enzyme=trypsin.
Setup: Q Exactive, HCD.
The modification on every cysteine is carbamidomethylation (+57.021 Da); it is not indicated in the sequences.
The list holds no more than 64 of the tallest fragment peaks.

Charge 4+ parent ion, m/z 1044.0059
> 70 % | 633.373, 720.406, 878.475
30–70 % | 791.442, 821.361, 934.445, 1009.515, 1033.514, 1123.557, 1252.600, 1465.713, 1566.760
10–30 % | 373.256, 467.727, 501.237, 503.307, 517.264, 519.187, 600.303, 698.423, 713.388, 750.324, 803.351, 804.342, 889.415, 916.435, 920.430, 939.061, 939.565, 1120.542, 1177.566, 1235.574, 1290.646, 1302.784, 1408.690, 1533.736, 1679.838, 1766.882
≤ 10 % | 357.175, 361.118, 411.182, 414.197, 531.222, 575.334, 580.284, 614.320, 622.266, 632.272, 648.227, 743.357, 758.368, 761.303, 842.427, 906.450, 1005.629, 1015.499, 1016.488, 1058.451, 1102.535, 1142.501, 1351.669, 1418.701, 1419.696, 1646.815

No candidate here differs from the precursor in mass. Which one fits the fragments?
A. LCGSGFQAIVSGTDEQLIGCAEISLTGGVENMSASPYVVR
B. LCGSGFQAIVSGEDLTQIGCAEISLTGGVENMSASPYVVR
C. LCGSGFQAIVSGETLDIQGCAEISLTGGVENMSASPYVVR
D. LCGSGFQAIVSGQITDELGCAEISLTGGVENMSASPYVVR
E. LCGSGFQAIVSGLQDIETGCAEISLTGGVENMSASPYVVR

Option: E; peptide: LCGSGFQAIVSGLQDIETGCAEISLTGGVENMSASPYVVR. Matched b and y ions stand at 21 for A, 21 for B, 21 for C, 22 for D and 25 for E.

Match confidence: 99%
Marked peaks:
| m/z | ion |
|---|---|
| 373.256 | y3 |
| 633.373 | y5 |
| 720.406 | y6 |
| 791.442 | y7 |
| 878.475 | y8 |
| 1009.515 | y9 |
| 1123.557 | y10 |
| 1252.600 | y11 |
| 1351.669 | y12 |
| 1408.690 | y13 |
| 1465.713 | y14 |
| 1566.760 | y15 |
| 1679.838 | y16 |
| 1766.882 | y17 |
| 622.266 | b6 |
| 750.324 | b7 |
| 821.361 | b8 |
| 934.445 | b9 |
| 1033.514 | b10 |
| 1120.542 | b11 |
| 1177.566 | b12 |
| 1290.646 | b13 |
| 1418.701 | b14 |
| 1533.736 | b15 |
| 1646.815 | b16 |
| 1235.574 | y11-NH3 |
| 803.351 | b8-H2O |
| 804.342 | b8-NH3 |
| 916.435 | b9-H2O |
| 1015.499 | b10-H2O |
| 1016.488 | b10-NH3 |
| 1102.535 | b11-H2O |
| 906.450 | a9 |
| 357.175 | internal LQD |
| 361.118 | internal CAE |
| 414.197 | internal GLQD |
| 1419.696 | b14 13C |